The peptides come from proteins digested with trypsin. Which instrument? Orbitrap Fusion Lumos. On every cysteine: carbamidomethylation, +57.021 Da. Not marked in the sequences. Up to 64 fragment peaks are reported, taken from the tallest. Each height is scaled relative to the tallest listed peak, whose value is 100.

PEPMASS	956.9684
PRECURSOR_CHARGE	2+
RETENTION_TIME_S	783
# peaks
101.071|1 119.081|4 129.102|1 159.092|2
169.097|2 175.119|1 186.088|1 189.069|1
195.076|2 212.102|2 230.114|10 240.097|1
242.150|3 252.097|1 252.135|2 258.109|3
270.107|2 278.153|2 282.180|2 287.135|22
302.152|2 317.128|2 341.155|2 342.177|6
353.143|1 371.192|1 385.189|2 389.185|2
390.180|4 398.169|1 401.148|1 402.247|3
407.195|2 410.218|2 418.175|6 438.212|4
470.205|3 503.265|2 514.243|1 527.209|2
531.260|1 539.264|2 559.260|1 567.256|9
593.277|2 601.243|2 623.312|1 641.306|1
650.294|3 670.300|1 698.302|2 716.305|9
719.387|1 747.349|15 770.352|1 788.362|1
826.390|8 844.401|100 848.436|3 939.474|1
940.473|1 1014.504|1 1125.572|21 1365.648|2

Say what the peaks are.
101.071 -> immonium Q; 129.102 -> y1-H2O; 159.092 -> immonium W; 169.097 -> PA internal; 186.088 -> QG internal; 189.069 -> GM internal; 212.102 -> b2-H2O; 230.114 -> b2; 240.097 -> QE-H2O internal; 242.150 -> IQ internal; 252.135 -> PPG internal; 258.109 -> QE internal; 270.107 -> b3-NH3; 278.153 -> y2; 282.180 -> PAL internal; 287.135 -> b3; 302.152 -> GMI internal; 317.128 -> QGM internal; 371.192 -> IQE internal; 389.185 -> y3-H2O; 390.180 -> a4; 401.148 -> b4-NH3; 407.195 -> y3; 418.175 -> b4; 438.212 -> PPGW internal; 470.205 -> PGWE internal; 503.265 -> a5; 531.260 -> b5; 567.256 -> PPGWE internal; 593.277 -> y4; 601.243 -> PGWEM internal; 641.306 -> b6-H2O; 650.294 -> y5; 747.349 -> y6; 770.352 -> b7-H2O; 788.362 -> b7; 826.390 -> y7-H2O; 844.401 -> y7; 939.474 -> y8-H2O; 940.473 -> y8-H2O iso1; 1125.572 -> y10; 1365.648 -> y12-NH3

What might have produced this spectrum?
TQGMIQEPALPPGWEMK
How sure: 99%

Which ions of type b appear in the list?
b2, b3, b4, b5 and b7.